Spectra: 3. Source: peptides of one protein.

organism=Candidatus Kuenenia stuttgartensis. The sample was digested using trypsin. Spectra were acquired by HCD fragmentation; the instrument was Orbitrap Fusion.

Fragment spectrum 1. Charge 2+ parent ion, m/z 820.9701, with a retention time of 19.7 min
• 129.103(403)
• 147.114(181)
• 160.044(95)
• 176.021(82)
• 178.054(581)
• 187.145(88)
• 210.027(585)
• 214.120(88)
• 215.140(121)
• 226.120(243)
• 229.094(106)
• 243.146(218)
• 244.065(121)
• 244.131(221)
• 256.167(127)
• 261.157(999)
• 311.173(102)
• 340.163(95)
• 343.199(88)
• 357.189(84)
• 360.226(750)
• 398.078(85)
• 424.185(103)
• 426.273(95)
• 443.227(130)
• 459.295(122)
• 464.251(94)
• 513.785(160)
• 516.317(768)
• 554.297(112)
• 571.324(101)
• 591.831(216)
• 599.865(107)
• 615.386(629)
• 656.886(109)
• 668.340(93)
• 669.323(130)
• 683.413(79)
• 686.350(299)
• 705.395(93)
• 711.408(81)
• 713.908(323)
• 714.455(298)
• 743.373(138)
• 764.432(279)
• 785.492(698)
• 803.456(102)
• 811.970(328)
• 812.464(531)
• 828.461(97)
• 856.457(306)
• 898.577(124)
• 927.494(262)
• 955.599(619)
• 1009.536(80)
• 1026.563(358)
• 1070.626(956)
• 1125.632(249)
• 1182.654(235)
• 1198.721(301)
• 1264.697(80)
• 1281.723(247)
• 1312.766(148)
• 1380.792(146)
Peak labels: 147.114 = y1 +K, 261.157 = y2 +N, 360.226 = y3 +V, 459.295 = y4 +V, 516.317 = y5 +G, 615.386 = y6 +V, 714.455 = y7 +V, 785.492 = y8 +A, 898.577 = y9 +I, 955.599 = y10 +G, 1070.626 = y11 +D, 1198.721 = y12 +K, 599.865 = y12++, 1312.766 = y13 +N, 656.886 = y13++, 713.908 = y14++ +N, 764.432 = y15++ +T, 215.140 = b2 +LT, 443.227 = b4 +NN, 571.324 = b5 +K, 686.350 = b6 +D, 743.373 = b7 +G, 856.457 = b8 +I, 927.494 = b9 +A, 464.251 = b9++, 1026.563 = b10 +V, 513.785 = b10++, 1125.632 = b11 +V, 1182.654 = b12 +G, 591.831 = b12++, 1281.723 = b13 +V, 1380.792 = b14 +V, 129.103 = y1-H2O, 243.146 = y2-H2O, 244.131 = y2-NH3, 343.199 = y3-NH3, 705.395 = y14-NH3++, 311.173 = b3-H2O, 554.297 = b5-NH3, 668.340 = b6-H2O, 669.323 = b6-NH3, 1009.536 = b10-NH3, 1264.697 = b13-NH3, 187.145 = a2, 828.461 = a8, 811.970 = prec-H2O++, 812.464 = prec-NH3++, 214.120 = internal-VN, 229.094 = internal-NN, 256.167 = internal-VVG, 357.189 = internal-NNK
Proposed sequence: LTNNKDGIAVVGVVNK 99%

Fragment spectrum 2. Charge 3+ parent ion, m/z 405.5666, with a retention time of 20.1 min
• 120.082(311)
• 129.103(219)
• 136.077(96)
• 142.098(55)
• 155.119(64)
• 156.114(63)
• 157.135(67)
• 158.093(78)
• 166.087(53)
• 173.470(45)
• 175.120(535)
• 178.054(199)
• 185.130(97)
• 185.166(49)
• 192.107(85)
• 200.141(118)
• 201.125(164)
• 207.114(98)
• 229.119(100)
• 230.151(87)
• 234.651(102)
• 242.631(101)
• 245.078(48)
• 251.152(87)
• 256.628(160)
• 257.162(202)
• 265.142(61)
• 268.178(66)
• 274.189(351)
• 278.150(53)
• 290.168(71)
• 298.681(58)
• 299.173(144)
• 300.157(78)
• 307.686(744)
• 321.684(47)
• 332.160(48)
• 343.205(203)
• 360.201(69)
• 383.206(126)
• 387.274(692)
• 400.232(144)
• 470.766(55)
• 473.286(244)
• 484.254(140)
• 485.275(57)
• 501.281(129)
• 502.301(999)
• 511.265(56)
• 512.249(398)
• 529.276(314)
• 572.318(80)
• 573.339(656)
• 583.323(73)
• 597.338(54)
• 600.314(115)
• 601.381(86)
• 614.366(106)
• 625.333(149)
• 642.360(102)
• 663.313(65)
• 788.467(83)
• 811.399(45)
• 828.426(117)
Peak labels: 175.120 = y1 +R, 274.189 = y2 +V, 387.274 = y3 +I, 502.301 = y4 +D, 573.339 = y5 +A, 400.232 = b3 +KRD, 529.276 = b4 +E, 265.142 = b4++, 642.360 = b5 +L, 321.684 = b5++, 828.426 = b7 +AD, 158.093 = y1-NH3, 257.162 = y2-NH3, 485.275 = y4-NH3, 268.178 = b2-NH3, 383.206 = b3-NH3, 192.107 = b3-NH3++, 511.265 = b4-H2O, 512.249 = b4-NH3, 256.628 = b4-NH3++, 625.333 = b5-NH3, 811.399 = b7-NH3, 501.281 = a4, 614.366 = a5, 157.135 = internal-LA-CO, 185.130 = internal-LA, 201.125 = internal-DI-CO, 229.119 = internal-DI, 245.078 = internal-DE, 300.157 = internal-LAD
Proposed sequence: KRDELADIVR 99%

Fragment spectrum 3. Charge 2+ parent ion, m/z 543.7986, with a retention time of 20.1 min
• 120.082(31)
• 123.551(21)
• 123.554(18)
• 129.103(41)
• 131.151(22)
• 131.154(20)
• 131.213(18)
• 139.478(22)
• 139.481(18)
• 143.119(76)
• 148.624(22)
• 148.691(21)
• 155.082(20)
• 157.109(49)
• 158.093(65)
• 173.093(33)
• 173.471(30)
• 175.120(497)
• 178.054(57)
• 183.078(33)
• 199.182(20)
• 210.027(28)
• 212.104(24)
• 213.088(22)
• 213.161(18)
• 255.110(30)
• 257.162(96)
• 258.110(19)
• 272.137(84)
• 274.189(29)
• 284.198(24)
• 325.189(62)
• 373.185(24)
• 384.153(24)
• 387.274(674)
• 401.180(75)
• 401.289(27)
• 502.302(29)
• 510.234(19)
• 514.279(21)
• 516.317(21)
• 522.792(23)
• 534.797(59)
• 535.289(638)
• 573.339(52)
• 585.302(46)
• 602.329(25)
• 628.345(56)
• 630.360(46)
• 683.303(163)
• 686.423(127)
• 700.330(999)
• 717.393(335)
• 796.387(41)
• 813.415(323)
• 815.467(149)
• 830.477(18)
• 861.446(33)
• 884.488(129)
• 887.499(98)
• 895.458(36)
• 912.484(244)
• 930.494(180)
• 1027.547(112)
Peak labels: 175.120 = y1 +R, 274.189 = y2 +V, 387.274 = y3 +I, 502.302 = y4 +D, 573.339 = y5 +A, 686.423 = y6 +L, 815.467 = y7 +E, 930.494 = y8 +D, 272.137 = b2 +RD, 401.180 = b3 +E, 585.302 = b5 +LA, 700.330 = b6 +D, 813.415 = b7 +I, 912.484 = b8 +V, 157.109 = y1-H2O, 158.093 = y1-NH3, 257.162 = y2-NH3, 255.110 = b2-NH3, 384.153 = b3-NH3, 683.303 = b6-NH3, 796.387 = b7-NH3, 895.458 = b8-NH3, 373.185 = a3, 884.488 = a8, 534.797 = prec-H2O++, 535.289 = prec-NH3++, 213.161 = internal-IV
Proposed sequence: RDELADIVR 99%

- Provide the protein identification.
  Zinc ribbon domain protein (KsCSTR_46720, Q1PW64, Kuenenia stuttgartiensis).

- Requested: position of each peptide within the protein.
  KRDELADIVR (42-51), RDELADIVR (43-51), LTNNKDGIAVVGVVNK (182-197).

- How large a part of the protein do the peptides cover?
  In residues: 26 of 242, or 11%.